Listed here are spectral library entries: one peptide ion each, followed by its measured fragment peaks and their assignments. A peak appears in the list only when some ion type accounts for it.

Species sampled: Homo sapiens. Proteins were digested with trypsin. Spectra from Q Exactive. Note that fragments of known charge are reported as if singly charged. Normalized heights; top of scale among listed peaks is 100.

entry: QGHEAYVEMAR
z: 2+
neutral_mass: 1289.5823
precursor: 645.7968
ions:
  - [101.07, 8, "a1"]
  - [110.07, 52, "immonium H"]
  - [112.09, 12, "immonium R-NH3"]
  - [136.08, 9, "immonium Y"]
  - [158.09, 20, "a2"]
  - [168.08, 11, "b2-H2O"]
  - [175.12, 100, "y1"]
  - [306.12, 28, "b3-NH3"]
  - [377.20, 10, "y3"]
  - [435.16, 19, "b4-NH3"]
  - [768.37, 25, "y6"]
  - [839.41, 49, "y7"]
  - [968.45, 38, "y8"]
  - [1105.51, 22, "y9"]
How sure: 0.99

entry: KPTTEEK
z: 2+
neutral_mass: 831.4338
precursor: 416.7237
ions:
  - [101.11, 6, "a1"]
  - [102.06, 7, "immonium E"]
  - [129.10, 94, "y1-H2O"]
  - [130.09, 23, "y1-NH3"]
  - [147.11, 32, "y1"]
  - [208.15, 4, "b2-H2O"]
  - [209.13, 3, "b2-NH3"]
  - [226.16, 10, "b2"]
  - [258.15, 27, "y2-H2O"]
  - [276.16, 15, "y2"]
  - [408.21, 8, "prec-NH3++"]
  - [506.25, 10, "y4"]
  - [589.29, 4, "y5-H2O"]
  - [607.29, 15, "y5"]
  - [686.34, 10, "b6"]
  - [704.35, 100, "y6"]
How sure: 0.99